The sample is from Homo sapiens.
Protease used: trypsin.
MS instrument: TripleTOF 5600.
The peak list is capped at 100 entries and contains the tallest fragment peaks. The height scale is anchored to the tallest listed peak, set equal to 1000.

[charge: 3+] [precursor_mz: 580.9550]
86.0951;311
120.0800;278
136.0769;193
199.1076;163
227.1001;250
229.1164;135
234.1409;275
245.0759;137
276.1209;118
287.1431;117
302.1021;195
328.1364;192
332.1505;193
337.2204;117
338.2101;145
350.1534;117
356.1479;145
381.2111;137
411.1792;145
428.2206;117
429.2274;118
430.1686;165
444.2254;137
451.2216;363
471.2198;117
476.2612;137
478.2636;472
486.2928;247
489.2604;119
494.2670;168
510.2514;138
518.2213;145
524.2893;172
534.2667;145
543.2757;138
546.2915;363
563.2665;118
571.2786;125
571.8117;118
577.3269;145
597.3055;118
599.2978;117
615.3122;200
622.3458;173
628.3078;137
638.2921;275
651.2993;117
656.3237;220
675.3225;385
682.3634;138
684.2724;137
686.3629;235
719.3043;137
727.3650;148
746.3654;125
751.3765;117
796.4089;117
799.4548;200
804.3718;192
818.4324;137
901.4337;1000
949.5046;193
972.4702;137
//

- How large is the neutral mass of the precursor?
  The m/z less the proton mass (1.00728), all multiplied by 3, is 1739.843 Da.

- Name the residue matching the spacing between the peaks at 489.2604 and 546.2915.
  The difference is 57.0311, which corresponds to glycine (G), residue mass 57.0215.

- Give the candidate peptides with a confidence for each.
  QLIDEGIAPEEGGVDAK
Confidence: 0.99

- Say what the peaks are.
  901.43 = y9, 675.32 = y7, 451.22 = y9 2+, 546.29 = y6, 86.10 = imm. L/I, 656.32 = b6, 804.37 = y8, 338.21 = b3-NH3, 534.27 = y11-H2O 2+, 543.28 = y11 2+, 972.47 = y10, 489.26 = y5, 563.27 = y12-NH3 2+, 337.22 = b3-H2O, 599.30 = b5

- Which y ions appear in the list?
  y5, y6, y7, y8, y9, y10 and y11.